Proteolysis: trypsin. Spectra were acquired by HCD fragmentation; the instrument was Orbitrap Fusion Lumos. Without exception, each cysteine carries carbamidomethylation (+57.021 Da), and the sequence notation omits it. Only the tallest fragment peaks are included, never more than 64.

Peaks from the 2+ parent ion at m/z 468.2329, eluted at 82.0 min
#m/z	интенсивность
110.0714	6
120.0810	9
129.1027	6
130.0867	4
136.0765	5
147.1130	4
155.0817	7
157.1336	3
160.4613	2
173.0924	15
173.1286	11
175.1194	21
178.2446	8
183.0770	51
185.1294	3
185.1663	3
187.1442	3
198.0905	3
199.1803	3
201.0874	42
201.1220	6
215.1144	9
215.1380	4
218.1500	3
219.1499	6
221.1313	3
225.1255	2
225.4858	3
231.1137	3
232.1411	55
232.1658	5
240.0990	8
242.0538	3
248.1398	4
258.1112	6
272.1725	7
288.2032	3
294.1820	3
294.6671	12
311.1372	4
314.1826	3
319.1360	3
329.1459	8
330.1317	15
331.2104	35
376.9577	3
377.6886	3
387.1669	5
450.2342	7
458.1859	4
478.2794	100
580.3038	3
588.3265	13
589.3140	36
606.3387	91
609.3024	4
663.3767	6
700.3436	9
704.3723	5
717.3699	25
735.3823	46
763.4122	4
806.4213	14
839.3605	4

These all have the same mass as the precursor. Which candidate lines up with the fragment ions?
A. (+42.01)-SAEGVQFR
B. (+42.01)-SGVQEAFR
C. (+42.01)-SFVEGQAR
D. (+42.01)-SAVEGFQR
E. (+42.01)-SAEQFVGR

Answer: E
Matched b and y ion counts: 6 for A, 2 for B, 2 for C, 4 for D and 10 for E.

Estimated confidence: high
Assignments: 120.08 imm F | 173.09 a2 | 175.12 y1 | 183.08 b2-H2O | 201.09 b2 | 215.11 y2-NH3 | 232.14 y2 | 240.10 internal EQ-H2O | 258.11 internal EQ | 311.14 internal AEQ-H2O | 314.18 y3-NH3 | 329.15 internal AEQ | 330.13 b3 | 331.21 y3 | 458.19 b4 | 478.28 y4 | 589.31 y5-NH3 | 606.34 y5 | 717.37 y6-H2O | 735.38 y6 | 806.42 y7